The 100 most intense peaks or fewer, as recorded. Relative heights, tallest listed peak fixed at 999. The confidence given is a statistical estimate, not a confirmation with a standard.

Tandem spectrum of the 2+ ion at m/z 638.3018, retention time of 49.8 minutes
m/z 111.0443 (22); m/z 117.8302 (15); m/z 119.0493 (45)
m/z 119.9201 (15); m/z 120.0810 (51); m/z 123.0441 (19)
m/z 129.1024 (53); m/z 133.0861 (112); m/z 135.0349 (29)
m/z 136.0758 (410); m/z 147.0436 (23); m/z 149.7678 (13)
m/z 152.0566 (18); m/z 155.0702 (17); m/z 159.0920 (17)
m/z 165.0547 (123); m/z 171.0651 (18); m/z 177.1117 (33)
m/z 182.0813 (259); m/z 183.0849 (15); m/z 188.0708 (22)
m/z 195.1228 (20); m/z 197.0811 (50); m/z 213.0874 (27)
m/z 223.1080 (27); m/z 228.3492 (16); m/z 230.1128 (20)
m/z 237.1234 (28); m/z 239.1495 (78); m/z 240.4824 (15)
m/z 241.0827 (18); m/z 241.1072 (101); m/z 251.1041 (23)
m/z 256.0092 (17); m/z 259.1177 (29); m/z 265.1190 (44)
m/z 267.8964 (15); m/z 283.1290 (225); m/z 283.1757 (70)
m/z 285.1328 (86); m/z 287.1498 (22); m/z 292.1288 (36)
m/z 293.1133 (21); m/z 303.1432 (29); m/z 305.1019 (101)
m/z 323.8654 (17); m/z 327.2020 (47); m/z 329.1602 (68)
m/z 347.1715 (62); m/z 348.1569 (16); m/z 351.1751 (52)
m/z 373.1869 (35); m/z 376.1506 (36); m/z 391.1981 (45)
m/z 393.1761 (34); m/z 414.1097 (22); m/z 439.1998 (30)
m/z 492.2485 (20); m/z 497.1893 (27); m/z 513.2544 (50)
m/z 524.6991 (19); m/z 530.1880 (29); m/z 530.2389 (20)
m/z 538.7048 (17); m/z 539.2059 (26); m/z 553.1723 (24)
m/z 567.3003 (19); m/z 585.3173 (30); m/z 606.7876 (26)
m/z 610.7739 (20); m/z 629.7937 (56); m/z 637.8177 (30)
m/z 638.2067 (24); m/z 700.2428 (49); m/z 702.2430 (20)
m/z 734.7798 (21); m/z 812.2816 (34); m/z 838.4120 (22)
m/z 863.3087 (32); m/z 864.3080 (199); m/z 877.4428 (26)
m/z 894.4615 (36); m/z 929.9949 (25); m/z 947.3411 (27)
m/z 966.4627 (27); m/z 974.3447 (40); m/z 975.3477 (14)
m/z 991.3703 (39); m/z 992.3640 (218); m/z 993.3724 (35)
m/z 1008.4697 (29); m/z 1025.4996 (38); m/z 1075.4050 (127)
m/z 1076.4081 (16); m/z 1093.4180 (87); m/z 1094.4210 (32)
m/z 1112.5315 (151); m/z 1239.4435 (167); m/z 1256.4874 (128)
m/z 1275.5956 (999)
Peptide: YSMWRKNQY
Probability correct: 99%
Modifications: none
Chemical formula: C58H82N16O15S
Monoisotopic mass: 1274.5866 Da
Error: +1.9 ppm
Share of listed intensity explained: 37%
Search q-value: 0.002
Source protein: Spondin-2 (SPON2, Q9BUD6)
Species: Homo sapiens
Measured neutral mass: 1274.589 Da
Residues whose order the peaks leave open: W4-N7
Fragment annotation:
Imm-Y: 136.08
Imm-W: 159.09
y(1): 182.08
y(1) iso1: 183.08
a(2): 223.11
b(2): 251.10
y(2)-H2O: 292.13
y(2)-NH3: 293.11
y(7)++: 513.25
p-NH3++: 629.79
y(6): 894.46
b(7): 966.46
y(7)-NH3: 1008.47
y(7): 1025.50
y(8): 1112.53
p: 1275.60

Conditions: This sample is of Homo sapiens origin. Sample conditions: material: primary tumor tissue (colon); clinical group: colorectal signet ring cell carcinoma; extract: HLA class I peptides (W6/32 immunoprecipitation). Take into account that no protease digestion was applied to these peptides. MS instrument: Orbitrap Ascend.